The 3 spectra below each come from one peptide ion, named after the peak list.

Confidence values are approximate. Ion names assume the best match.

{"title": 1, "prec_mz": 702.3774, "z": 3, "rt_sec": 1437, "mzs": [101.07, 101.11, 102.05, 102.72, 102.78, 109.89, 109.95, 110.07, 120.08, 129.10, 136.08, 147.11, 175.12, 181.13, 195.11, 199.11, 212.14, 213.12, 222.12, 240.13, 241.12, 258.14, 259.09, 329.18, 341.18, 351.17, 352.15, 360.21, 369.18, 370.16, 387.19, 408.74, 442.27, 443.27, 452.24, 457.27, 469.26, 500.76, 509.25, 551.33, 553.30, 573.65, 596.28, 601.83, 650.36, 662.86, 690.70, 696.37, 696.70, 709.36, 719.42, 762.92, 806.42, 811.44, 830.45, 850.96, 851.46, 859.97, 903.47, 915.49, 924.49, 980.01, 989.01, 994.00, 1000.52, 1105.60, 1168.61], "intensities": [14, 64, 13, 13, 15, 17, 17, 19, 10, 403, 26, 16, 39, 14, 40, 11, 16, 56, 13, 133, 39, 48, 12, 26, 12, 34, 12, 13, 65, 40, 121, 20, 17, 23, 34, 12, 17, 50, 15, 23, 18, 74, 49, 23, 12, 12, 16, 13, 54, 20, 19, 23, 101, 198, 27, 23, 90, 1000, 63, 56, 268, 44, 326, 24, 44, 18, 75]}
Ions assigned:
175.12: y1
509.25: y5
596.28: y6
709.36: y7
806.42: y8
903.47: y9
452.24: y9(2+)
1000.52: y10
500.76: y10(2+)
1168.61: y12
662.86: y13(2+)
762.92: y15(2+)
811.44: y16(2+)
859.97: y17(2+)
573.65: y17(3+)
924.49: y18(2+)
989.01: y19(2+)
258.14: b2
387.19: b3
469.26: b8(2+)
1105.60: b10
553.30: b10(2+)
601.83: b11(2+)
650.36: b12(2+)
850.96: y17-H2O(2+)
851.46: y17-NH3(2+)
915.49: y18-H2O(2+)
980.01: y19-H2O(2+)
240.13: b2-H2O
241.12: b2-NH3
369.18: b3-H2O
370.16: b3-NH3
101.11: a1
696.37: precursor-H2O(3+)
696.70: precursor-NH3(3+)
195.11: PP internal
259.09: EE internal
551.33: PPSLR internal
102.05: imm E
136.08: imm Y
Candidate: KEEPPSLRPAPPPISGGGYR (99%)

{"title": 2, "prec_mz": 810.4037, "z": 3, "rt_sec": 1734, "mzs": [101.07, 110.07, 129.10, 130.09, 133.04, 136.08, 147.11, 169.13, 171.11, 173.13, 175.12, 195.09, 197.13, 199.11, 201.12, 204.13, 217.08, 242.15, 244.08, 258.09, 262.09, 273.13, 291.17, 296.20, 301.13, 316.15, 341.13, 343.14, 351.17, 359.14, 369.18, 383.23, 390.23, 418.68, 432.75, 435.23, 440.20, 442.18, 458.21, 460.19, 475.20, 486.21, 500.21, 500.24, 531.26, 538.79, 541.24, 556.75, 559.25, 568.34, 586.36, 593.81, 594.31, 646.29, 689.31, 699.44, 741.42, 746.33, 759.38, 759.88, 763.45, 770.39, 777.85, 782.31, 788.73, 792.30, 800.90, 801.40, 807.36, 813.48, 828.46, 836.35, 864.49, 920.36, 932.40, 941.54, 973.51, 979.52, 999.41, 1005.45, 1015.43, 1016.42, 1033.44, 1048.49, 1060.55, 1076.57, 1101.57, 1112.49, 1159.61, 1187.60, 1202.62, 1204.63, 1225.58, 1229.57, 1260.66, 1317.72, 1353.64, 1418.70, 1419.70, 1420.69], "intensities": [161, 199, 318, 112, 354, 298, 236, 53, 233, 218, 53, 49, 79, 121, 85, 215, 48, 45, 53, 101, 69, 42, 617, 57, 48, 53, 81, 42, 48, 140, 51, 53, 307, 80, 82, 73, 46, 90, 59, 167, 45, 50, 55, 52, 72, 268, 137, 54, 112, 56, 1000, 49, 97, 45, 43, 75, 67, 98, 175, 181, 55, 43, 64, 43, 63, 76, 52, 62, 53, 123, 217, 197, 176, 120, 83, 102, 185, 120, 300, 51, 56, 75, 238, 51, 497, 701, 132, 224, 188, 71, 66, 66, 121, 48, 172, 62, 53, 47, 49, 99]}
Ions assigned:
175.12: y1
435.23: y3
763.45: y6
864.49: y7
432.75: y7(2+)
979.52: y8
1076.57: y9
538.79: y9(2+)
1204.63: y10
1317.72: y11
689.31: b7
836.35: b8
418.68: b8(2+)
999.41: b9
500.21: b9(2+)
1112.49: b10
556.75: b10(2+)
1225.58: b11
1353.64: b12
1187.60: y10-NH3
593.81: y10-H2O(2+)
594.31: y10-NH3(2+)
1048.49: b10-CH4SO
101.07: imm Q
136.08: imm Y
Candidate: KGGETSEM[+15.9949]YLIQPDTSIKPYR (99%)
Looks chimeric with: TPC[+57.0215]TVSC[+57.0215]NIPVVSGK (2+), giving y1 147.11, b2 199.11, y2 204.13, y3 291.17, b3 359.14, y4 390.23, b4 460.19, b5 559.25, y6 586.36, b6 646.29, y7 699.44, y8 813.48, b8 920.36, y9 973.51, b9 1033.44, y10 1060.55, y11 1159.61, b11 1229.57, y12 1260.66, y13 1420.69

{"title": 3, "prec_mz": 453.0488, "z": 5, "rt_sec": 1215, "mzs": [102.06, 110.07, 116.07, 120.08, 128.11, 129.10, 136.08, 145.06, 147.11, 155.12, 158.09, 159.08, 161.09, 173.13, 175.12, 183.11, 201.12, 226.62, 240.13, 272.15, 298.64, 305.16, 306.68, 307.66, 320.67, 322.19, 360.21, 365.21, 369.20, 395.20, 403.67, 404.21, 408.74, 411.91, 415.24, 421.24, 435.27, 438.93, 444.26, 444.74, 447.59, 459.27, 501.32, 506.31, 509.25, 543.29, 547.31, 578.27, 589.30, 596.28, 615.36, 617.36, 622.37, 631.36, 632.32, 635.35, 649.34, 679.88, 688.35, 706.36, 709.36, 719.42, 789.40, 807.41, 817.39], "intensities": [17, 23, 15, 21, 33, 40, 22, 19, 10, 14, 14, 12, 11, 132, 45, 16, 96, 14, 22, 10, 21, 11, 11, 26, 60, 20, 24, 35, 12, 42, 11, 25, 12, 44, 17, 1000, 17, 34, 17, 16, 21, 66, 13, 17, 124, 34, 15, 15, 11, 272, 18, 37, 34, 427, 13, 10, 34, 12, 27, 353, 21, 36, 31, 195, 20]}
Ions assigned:
175.12: y1
395.20: y3
226.62: y4(2+)
509.25: y5
596.28: y6
298.64: y6(2+)
709.36: y7
543.29: b4
272.15: b4(2+)
320.67: b5(2+)
369.20: b6(2+)
547.31: b9(2+)
365.21: b9(3+)
631.36: b11(2+)
421.24: b11(3+)
679.88: b12(2+)
158.09: y1-NH3
578.27: y6-H2O
145.06: SG internal
173.13: SL-CO internal
183.11: SL-H2O internal
201.12: SL internal
622.37: PSLRPA internal
102.06: imm E
136.08: imm Y
Candidate: RKEEPPSLRPAPPPISGGGYR (99%)

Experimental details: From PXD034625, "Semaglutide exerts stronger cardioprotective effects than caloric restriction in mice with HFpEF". Biological source: Mus musculus. Experimental condition: material: blood plasma. Digestion enzyme: trypsin. Precursor fragmentation: HCD.